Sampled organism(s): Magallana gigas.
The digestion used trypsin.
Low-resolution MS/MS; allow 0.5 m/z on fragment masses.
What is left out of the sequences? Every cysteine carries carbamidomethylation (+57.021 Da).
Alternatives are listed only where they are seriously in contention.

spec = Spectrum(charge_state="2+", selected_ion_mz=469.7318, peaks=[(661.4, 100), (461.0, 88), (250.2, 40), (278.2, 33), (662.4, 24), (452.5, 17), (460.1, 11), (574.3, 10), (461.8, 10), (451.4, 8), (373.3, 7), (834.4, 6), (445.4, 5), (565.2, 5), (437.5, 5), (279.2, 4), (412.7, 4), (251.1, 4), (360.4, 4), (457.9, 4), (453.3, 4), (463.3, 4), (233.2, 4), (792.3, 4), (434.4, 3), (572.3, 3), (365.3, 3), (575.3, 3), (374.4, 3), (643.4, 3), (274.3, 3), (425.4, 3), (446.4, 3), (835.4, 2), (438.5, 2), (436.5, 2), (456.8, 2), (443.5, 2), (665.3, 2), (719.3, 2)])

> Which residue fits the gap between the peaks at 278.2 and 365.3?
It works out to 87.1, which fits serine (S) (residue mass 87.0).

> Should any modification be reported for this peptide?
Negative.

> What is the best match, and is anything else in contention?
- NYSEAQVK [99%]

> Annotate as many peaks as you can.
{"250.2": "a2", "278.2": "b2", "365.3": "b3", "412.7": "y7 2+", "445.4": "y4", "461.0": "precursor-H2O 2+", "565.2": "b5", "574.3": "y5", "575.3": "y5 13C", "643.4": "y6-H2O", "661.4": "y6", "662.4": "y6 13C", "665.3": "a6"}

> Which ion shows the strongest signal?
The signal at m/z 661.4 is annotated y6: the last 6 residues (SEAQVK), charge 1+.

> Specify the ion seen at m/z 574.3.
m/z 574.3 is identified as y5, representing the last 5 residues (EAQVK), charge 1+.

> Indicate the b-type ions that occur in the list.
b2, b3 and b5.